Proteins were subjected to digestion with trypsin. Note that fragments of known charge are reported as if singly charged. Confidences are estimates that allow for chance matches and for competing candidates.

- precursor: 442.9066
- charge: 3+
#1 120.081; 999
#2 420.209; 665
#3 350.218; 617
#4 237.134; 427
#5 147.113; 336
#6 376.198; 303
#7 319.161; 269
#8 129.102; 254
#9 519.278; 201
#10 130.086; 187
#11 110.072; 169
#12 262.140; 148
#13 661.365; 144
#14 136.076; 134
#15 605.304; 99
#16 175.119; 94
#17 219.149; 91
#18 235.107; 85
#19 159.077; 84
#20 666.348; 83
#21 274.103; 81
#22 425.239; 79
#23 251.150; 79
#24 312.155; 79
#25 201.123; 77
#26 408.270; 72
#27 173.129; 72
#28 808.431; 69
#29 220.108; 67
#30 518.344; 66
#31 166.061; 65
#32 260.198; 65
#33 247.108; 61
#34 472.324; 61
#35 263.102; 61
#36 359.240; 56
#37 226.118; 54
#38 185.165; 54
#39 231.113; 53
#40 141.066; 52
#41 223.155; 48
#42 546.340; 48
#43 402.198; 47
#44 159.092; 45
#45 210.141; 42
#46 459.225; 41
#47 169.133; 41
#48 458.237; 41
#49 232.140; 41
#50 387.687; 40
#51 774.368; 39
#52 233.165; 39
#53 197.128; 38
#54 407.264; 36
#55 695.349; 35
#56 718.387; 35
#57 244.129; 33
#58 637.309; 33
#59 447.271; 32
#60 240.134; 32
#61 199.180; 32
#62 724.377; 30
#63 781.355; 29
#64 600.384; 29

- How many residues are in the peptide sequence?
  Residues: 12.

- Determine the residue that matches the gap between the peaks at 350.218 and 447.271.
  Subtraction gives 97.053, which matches the residue mass of proline (P) (97.053).

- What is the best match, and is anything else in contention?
  VHLPVDFVTGDK
Probability correct: 99%

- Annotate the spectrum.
  120.081 -> imm F, 420.209 -> y4, 350.218 -> b3, 237.134 -> b2, 147.113 -> y1, 319.161 -> y3, 129.102 -> y1-H2O, 519.278 -> y5, 130.086 -> y1-NH3, 110.072 -> imm H, 262.140 -> y2, 661.365 -> b6, 235.107 -> int DF-CO, 159.077 -> int TG, 666.348 -> y6, 274.103 -> int TGD, 425.239 -> int LPVD, 251.150 -> int HL, 312.155 -> int PVD, 201.123 -> int VT, 173.129 -> int VT-CO, 808.431 -> b7, 518.344 -> a5, 263.102 -> int DF, 141.066 -> int TG-H2O, 223.155 -> int HL-CO, 546.340 -> b5, 402.198 -> y4-H2O, 459.225 -> int PVDF, 169.133 -> int PV-CO, 197.128 -> int PV, 244.129 -> y2-H2O, 447.271 -> b4

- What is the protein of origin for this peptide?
  Phosphoglycerate kinase (LOC118262502, A0A0K2CTV7, Spodoptera frugiperda), residues 278 to 289.

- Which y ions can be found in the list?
  y1, y2, y3, y4, y5 and y6.

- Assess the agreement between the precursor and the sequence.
  We calculate m/z 442.9066, so the error is 0.0 ppm.